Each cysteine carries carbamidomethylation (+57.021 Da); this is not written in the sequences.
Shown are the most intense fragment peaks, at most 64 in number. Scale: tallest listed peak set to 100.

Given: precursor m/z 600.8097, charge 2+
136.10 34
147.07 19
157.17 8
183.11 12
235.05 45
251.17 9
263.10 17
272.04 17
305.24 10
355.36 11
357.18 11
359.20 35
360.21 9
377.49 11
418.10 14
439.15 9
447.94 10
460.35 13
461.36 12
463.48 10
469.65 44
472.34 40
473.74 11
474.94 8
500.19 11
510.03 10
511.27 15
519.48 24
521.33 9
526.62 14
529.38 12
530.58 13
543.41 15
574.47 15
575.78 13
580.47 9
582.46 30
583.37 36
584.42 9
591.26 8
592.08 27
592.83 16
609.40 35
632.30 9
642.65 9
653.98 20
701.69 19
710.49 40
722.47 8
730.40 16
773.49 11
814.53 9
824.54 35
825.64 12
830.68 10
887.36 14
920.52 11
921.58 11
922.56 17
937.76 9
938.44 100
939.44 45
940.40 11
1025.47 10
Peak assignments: 938.44 (y8); 939.44 (y8 M+1); 235.05 (a2); 469.65 (y8++); 710.49 (y6); 472.34 (y4); 359.20 (y3); 609.40 (y5); 824.54 (y7); 519.48 (y9++); 263.10 (b2); 272.04 (y2); 825.64 (y7 M+1); 305.24 (y5++); 157.17 (y1-H2O)
Peptide: YVNNTHLSPR
Probability: 0.99
Modified residues: none
Chemical formula: C52H81N17O16
Calculated mass: 1199.6047 Da
Mass error: +0.1 ppm
Bonds covered: 8 of 9
Order taken from the database: P9-R10

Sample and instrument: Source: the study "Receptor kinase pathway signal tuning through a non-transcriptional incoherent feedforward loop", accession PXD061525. The sample is from Arabidopsis thaliana. The study asks how CLE45 peptide signalling through the receptor kinase BAM3 regulates its downstream effector MAKR5 in Arabidopsis vascular development. MAKR5-GFP was immunoprecipitated from wild-type or bam3-2 backgrounds after mock or CLE45 treatment in three experiments (roots, seedlings, VISUAL-assay cotyledons). Interactors and MAKR5 phosphorylation were analysed by LC-MS/MS. The sample: treatment: CLE45 peptide; material: roots; dose: 20 nM; time: 3 h treatment; extract: anti-GFP immunoprecipitate, gel lane 15-250 kDa. Protein digestion was performed with trypsin. The mass spectrometer used for acquisition was Orbitrap Fusion. Expect fragment mass errors of up to 0.5 m/z.